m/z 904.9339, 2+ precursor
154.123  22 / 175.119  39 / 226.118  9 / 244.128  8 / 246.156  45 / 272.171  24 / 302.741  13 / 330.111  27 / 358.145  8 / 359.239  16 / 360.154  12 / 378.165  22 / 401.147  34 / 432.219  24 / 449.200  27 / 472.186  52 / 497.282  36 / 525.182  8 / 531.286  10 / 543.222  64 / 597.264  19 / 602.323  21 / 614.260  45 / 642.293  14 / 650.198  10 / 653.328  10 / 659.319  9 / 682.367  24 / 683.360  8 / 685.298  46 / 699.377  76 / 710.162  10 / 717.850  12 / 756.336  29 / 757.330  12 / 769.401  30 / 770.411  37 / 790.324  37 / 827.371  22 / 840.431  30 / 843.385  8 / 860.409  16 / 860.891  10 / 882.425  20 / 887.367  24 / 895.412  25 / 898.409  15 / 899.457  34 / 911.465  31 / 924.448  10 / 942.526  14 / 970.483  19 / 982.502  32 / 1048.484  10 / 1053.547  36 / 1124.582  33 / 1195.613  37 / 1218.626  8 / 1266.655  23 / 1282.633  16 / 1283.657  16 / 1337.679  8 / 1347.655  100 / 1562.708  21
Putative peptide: (-17.03)-QAM(+15.99)AAAAAAAAAASGGAPQPR
Confidence: secure
Could also be: none
Modifications: cyclisation to pyroglutamate on the N-terminus and oxidation on M3 | Precursor mass error: -5.7 ppm | Intensity explained: 46% | Protein: SBP-type domain-containing protein (CHLRE_07g325738v5, A0A2K3DJE7) | Protein positions: 681-701 | Observed mass: 1807.853 Da
What each peak is:
ion	m/z
b6+	543.222
b5+	472.186
b8+	685.298
b7+	614.260
y1+	175.119
y14+	1195.613
y12+	1053.547
y4+	497.282
b4+	401.147
y13+	1124.582
y11+	982.502
y10+	911.465
y8+	769.401
y9+	840.431
b9+	756.336
b3+	330.111
y7+	682.367
y2+	272.171
y15+	1266.655
b10+	827.371
b11+	898.409
internal-PQ	226.118
y16+	1337.679

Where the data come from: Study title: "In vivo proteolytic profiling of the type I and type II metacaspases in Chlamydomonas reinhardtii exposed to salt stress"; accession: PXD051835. Material from Chlamydomonas reinhardtii was analysed. The sample: material: cells; extract: N-terminal peptides enriched by strong cation exchange; mix: wild type (light label) and metacaspase mutant (heavy label). Digestion protease: trypsin. Fragment spectra were generated by HCD and measured on Q Exactive HF.